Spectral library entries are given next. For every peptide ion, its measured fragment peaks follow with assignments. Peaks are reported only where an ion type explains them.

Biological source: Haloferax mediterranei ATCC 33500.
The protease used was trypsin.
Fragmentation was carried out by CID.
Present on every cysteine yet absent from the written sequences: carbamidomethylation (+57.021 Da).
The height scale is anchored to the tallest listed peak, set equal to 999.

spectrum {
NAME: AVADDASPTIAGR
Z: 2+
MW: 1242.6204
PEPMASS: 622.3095
| # | Mass | I | label |
| ----- | ----- | ----- | ----- |
| 1 | 72.08 | 124 | immonium V |
| 2 | 86.10 | 97 | immonium L/I |
| 3 | 143.12 | 692 | a2 |
| 4 | 171.11 | 999 | b2 |
| 5 | 232.14 | 162 | y2 |
| 6 | 242.14 | 130 | b3 |
| 7 | 373.13 | 128 | internal-ADDA |
| 8 | 472.20 | 236 | b5 |
| 9 | 537.25 | 145 | y11^2 |
| 10 | 543.23 | 217 | b6 |
| 11 | 586.79 | 89 | y12^2 |
| 12 | 612.26 | 148 | b7-H2O |
| 13 | 613.80 | 134 | prec-NH3^2 |
| 14 | 614.36 | 533 | y6 |
| 15 | 630.27 | 94 | b7 |
| 16 | 701.39 | 279 | y7 |
| 17 | 772.42 | 136 | y8 |
| 18 | 887.44 | 300 | y9 |
| 19 | 1002.48 | 183 | y10 |
| 20 | 1073.51 | 296 | y11 |
}
How sure: 90%

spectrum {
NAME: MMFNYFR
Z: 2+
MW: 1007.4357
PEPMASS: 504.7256
| # | Mass | I | label |
| ----- | ----- | ----- | ----- |
| 1 | 104.05 | 849 | immonium M |
| 2 | 120.08 | 74 | immonium F |
| 3 | 175.12 | 266 | y1 |
| 4 | 235.09 | 898 | a2 |
| 5 | 262.11 | 86 | internal-FN |
| 6 | 263.09 | 646 | b2 |
| 7 | 410.15 | 80 | b3 |
| 8 | 439.21 | 106 | y6^2 |
| 9 | 485.25 | 102 | y3 |
| 10 | 599.29 | 253 | y4 |
| 11 | 746.36 | 999 | y5 |
| 12 | 877.40 | 268 | y6 |
}
How sure: 98%